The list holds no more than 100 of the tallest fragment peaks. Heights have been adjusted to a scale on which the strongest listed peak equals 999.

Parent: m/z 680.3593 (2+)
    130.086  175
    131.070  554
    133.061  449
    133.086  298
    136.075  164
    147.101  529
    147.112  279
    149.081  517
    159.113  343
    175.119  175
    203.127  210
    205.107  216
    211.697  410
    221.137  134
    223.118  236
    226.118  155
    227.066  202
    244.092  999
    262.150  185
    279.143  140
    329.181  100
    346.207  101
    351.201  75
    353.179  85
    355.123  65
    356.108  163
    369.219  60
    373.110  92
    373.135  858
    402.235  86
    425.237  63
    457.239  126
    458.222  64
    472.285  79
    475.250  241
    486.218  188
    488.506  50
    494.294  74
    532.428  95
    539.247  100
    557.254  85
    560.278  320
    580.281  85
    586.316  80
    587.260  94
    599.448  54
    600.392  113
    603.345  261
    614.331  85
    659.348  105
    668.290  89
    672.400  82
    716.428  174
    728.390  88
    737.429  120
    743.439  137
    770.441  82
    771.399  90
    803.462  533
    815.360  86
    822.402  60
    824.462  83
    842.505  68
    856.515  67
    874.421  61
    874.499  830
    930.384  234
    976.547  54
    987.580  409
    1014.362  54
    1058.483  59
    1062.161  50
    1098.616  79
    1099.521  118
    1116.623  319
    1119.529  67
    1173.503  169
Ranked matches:
1. DQELASLKEQAK, 99%
Modifications: none
Calculated monoisotopic mass: 1358.7042 Da
Bond coverage: 9 of 11
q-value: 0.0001
From protein: Nuclear mitotic apparatus protein 1 (Numa1, E9Q7G0)
Residues: 512-523
Organism: Mus musculus
Fragment assignments:
ion	m/z
y1-NH3	130.086
y1	147.112
b2-NH3	227.066
b2	244.092
y3-NH3	329.181
y3	346.207
b3-H2O	355.123
b3-NH3	356.108
b3	373.135
y7^2	402.235
y4-H2O	457.239
y4-NH3	458.222
y4	475.250
b4	486.218
y9^2	494.294
b5-H2O	539.247
b5	557.254
y5-NH3	586.316
y5	603.345
y11-NH3^2	614.331
y6	716.428
y7	803.462
y8	874.499
y9	987.580
y10-H2O	1098.616
y10	1116.623

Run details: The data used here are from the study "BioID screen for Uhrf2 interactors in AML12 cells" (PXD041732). The sample was prepared from Mus musculus. Conditions of this sample: strain: AML12; material: hepatocyte cell line cells; genotype: doxycycline-inducible Uhrf2-BioID; treatment: doxycycline + MG-132; dose: doxycycline 10 ug/ml, MG-132 5 uM; medium: DMEM, 10% FBS, 1% penicillin/streptomycin, 50 uM biotin; extract: streptavidin pull-down of biotinylated proteins. Cleavage enzyme: trypsin. Run on Q Exactive HF.